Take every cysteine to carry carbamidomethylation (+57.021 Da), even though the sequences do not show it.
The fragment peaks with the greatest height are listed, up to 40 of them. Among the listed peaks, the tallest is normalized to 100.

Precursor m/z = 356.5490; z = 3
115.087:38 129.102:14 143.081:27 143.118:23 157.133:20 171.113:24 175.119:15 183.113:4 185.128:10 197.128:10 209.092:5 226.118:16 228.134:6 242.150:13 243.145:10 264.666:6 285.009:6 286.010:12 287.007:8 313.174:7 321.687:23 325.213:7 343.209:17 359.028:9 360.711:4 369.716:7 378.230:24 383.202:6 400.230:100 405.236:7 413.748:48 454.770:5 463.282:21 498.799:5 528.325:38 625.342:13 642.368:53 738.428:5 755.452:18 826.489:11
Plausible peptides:
- AAVALNKGPAR (confident, 99%)
Chemical formula: C46H82N16O13; Mass error: +0.4 ppm; Matched intensity: 89%; Bond coverage: 9 of 10; Protein match: Ras-related protein Rab-17 (RAB17, Q9H0T7); Protein's organism: Homo sapiens
Annotation:
| m/z | ion |
|---|---|
| 400.230 | y4 |
| 642.368 | y6 |
| 413.748 | y8++ |
| 528.325 | y5 |
| 115.087 | a2 |
| 143.081 | b2 |
| 378.230 | y7++ |
| 171.113 | int AV |
| 321.687 | y6++ |
| 143.118 | int AV-CO |
| 463.282 | y9++ |
| 157.133 | int AL-CO |
| 755.452 | y7 |
| 343.209 | y3 |
| 226.118 | int GPA |
| 175.119 | y1 |
| 242.150 | b3 |
| 625.342 | y6-NH3 |
| 826.489 | y8 |
| 243.145 | int NK |
| 185.128 | int AL |
| 369.716 | y7-NH3++ |
| 405.236 | y8-NH3++ |
| 313.174 | y6-NH3++ |
| 264.666 | y5++ |
| 228.134 | int LN |
| 383.202 | y4-NH3 |
| 738.428 | y7-NH3 |
| 498.799 | y10++ |
| 454.770 | y9-NH3++ |

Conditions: Sample from Homo sapiens. Fragmentation used: HCD.